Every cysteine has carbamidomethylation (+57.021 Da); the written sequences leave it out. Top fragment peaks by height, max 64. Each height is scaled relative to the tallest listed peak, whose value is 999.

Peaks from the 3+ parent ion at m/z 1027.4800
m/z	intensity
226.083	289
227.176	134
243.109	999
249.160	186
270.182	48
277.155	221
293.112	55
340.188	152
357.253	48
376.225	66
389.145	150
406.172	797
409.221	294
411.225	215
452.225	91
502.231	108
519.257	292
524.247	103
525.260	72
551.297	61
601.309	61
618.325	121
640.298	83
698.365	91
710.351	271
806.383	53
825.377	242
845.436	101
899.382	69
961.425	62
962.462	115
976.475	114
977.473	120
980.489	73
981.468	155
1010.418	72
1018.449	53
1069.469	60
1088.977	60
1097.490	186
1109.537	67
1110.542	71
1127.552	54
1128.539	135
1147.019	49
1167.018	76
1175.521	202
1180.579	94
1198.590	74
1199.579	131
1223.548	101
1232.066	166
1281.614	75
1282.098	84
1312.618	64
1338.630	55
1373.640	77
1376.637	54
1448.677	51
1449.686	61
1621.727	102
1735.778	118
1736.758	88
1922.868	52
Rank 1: no confident match
Measured neutral mass: 3079.418 Da

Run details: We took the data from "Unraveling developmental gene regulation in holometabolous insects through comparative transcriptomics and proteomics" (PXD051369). The sample was sourced from Bombyx mori. Conditions of this sample: material: whole animal; time: egg, freshly laid (white); stage: egg. Protein cleavage by trypsin. For these measurements the instrument was Orbitrap Exploris 480 and fragmentation was done by HCD.